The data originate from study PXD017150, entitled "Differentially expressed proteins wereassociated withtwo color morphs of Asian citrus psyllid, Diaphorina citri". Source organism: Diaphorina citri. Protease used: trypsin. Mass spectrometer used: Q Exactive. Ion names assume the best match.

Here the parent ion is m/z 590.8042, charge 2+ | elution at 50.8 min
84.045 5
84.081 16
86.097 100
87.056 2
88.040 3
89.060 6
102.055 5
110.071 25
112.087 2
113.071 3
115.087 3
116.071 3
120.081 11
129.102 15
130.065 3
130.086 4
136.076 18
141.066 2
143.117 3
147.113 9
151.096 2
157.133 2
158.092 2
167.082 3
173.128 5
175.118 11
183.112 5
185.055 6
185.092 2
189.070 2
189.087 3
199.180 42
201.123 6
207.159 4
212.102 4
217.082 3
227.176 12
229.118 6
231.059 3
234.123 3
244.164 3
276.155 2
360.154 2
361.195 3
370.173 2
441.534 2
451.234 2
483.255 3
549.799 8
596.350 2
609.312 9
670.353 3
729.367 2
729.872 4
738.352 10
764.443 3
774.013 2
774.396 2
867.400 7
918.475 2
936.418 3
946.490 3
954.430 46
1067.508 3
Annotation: {"imm E-H2O": 84.045, "imm L/I": 86.097, "imm E": 102.055, "imm R-NH3": 112.087, "imm F": 120.081, "y1-NH3+": 158.092, "int LS-CO": 173.128, "y1+": 175.118, "int LS-H2O": 183.112, "int SE-CO": 189.087, "a2+": 199.180, "int LS": 201.123, "int SE": 217.082, "b2+": 227.176, "y2+": 361.195, "y4+": 609.312, "y5+": 738.352, "y6+": 867.400, "y7-H2O+": 936.418, "y7+": 954.430, "y8+": 1067.508}
Plausible peptides: {"LLSEETFWR": 0.99}
Chemical formula: C55H81N13O16 | Monoisotopic mass: 1179.5924 Da | Precursor mass error: +1.2 ppm | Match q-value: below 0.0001 | Source protein: Synapse-associated protein of 47 kDa-like isoform X1 (LOC103514459, A0A1S4EI98) | Location: 270-278 | Order taken from the database: T6-F7